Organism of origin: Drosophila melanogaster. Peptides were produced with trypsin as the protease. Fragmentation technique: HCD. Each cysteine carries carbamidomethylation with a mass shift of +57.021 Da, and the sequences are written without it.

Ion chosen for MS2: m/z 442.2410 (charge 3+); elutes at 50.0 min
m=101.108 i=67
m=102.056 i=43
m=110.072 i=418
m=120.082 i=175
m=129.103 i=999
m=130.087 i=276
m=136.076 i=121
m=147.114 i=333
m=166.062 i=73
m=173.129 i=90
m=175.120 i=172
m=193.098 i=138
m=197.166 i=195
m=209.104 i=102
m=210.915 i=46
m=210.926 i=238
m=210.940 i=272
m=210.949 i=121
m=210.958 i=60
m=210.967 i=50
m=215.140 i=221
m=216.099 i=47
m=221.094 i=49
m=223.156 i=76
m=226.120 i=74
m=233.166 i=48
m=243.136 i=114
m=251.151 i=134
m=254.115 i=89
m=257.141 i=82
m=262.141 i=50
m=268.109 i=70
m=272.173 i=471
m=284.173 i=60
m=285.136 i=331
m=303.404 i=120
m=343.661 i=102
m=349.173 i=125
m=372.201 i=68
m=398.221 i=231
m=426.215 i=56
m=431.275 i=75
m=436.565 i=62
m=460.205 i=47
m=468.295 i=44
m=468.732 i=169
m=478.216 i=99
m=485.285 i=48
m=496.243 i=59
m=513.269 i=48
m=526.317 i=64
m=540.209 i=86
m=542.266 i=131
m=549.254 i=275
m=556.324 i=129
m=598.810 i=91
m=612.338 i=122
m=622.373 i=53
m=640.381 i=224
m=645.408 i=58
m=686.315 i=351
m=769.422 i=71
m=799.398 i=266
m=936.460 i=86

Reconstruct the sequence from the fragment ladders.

The precursor ion (m/z 442.2410, charge 3+) has a neutral mass of 1323.701 Da.

y ladder, read from the C-terminal end, beginning with water plus a proton (19.018):
y1 147.114: +128.096 = K
y2 262.141: +115.027 = D
y3 349.173: +87.032 = S
y4 478.216: +129.043 = E
y5 549.254: +71.038 = A
y6 686.315: +137.061 = H
y7 799.398: +113.083 = L/I
y8 936.460: +137.062 = H
Gap between the last y ion and the whole peptide (MH+): 388.25 = an unresolved gap

Combined: {388.25}HLHAESDK. These steps give only the mass of each gap. Each L may be isoleucine.

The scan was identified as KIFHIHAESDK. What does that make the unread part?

- KIF: calculated 388.247, observed 388.25
The peptide's calculated mass is 1323.694 Da.

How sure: 99%
Labelled peaks: 129.103 is y1-H2O, 110.072 is imm(H), 686.315 is y6, 147.114 is y1, 130.087 is y1-NH3, 549.254 is y5, 799.398 is y7, 398.221 is internal-IFH, 120.082 is imm(F), 468.732 is y8^2, 542.266 is y9^2, 349.173 is y3, 343.661 is y6^2, 478.216 is y4, 598.810 is y10^2, 936.460 is y8, 101.108 is a1, 526.317 is b4, 436.565 is prec-NH3^3, 622.373 is b5-NH3, 262.141 is y2, 460.205 is y4-H2O, 102.056 is imm(E)